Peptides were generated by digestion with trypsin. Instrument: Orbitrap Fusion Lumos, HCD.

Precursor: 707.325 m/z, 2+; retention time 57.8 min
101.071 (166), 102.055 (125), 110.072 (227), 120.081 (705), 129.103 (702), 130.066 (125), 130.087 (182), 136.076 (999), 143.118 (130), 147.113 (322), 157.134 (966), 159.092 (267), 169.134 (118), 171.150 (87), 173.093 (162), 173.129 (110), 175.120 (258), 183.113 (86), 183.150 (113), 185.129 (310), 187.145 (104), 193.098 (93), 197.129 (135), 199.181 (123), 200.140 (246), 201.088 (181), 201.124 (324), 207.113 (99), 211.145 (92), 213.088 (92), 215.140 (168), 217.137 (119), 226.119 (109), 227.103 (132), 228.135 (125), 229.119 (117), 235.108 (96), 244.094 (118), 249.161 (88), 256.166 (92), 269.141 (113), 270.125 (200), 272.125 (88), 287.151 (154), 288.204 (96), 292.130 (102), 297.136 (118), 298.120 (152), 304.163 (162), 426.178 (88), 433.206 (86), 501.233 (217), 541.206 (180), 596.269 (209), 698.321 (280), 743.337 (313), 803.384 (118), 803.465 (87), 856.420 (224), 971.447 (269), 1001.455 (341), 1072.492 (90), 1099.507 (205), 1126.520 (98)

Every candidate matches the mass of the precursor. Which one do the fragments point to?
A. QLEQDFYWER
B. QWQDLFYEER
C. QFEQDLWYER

QWQDLFYEER, option B. Matching the b and y ions to the spectrum gives 2 for A, 8 for B and 2 for C.

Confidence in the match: 0.99
Marked peaks: 101.071 [a1], 102.055 [immonium E], 120.081 [immonium F], 136.076 [immonium Y], 159.092 [immonium W], 175.120 [y1], 287.151 [a2], 297.136 [b2-H2O], 298.120 [b2-NH3], 304.163 [y2], 426.178 [b3-NH3], 433.206 [y3], 541.206 [b4-NH3], 596.269 [y4], 698.321 [precursor-H2O 2+], 743.337 [y5], 856.420 [y6], 971.447 [y7], 1099.507 [y8]